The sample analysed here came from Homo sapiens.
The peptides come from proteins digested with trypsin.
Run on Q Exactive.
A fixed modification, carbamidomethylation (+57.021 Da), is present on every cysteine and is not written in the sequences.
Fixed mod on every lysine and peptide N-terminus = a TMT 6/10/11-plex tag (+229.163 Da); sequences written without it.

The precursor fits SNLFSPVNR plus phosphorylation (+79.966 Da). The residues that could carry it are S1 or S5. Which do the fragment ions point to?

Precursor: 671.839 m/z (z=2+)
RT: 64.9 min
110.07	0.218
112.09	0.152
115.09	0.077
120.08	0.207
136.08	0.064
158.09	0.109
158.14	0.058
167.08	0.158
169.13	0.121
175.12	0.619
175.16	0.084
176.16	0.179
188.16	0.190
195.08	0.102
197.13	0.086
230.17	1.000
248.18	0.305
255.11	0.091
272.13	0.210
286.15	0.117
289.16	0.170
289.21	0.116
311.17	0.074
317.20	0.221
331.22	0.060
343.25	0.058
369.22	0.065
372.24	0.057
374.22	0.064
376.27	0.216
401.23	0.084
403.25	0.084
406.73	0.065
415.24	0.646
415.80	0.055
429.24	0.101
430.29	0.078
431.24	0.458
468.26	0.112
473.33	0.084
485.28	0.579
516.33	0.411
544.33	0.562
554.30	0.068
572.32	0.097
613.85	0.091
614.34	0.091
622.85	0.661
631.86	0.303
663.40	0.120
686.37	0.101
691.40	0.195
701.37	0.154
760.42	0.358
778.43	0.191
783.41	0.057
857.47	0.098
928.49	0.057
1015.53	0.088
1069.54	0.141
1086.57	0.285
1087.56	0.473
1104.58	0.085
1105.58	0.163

The modification is located at S5, i.e. SNLFS(ph)PVNR. It is S5, and not S1, that fits b1 at 317.20, b2 at 431.24 and b3 at 544.33.

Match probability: 0.99
What each peak is:
m/z 230.17: tag ion
m/z 622.85: parent-H3PO4++
m/z 175.12: y1
m/z 485.28: y4
m/z 544.33: b3
m/z 431.24: b2
m/z 516.33: a3
m/z 760.42: b5-H3PO4
m/z 317.20: b1
m/z 272.13: y2-NH3
m/z 120.08: imm. F
m/z 691.40: b4
m/z 289.16: y2
m/z 701.37: y6-H3PO4
m/z 112.09: imm. R-NH3
m/z 169.13: int(PV-CO)
m/z 663.40: a4
m/z 289.21: a1
m/z 468.26: y4-NH3
m/z 158.09: y1-NH3
m/z 857.47: b6-H3PO4
m/z 197.13: int(PV)
m/z 403.25: a2
m/z 311.17: int(PVN)
m/z 554.30: y5-H3PO4
m/z 928.49: y8-H3PO4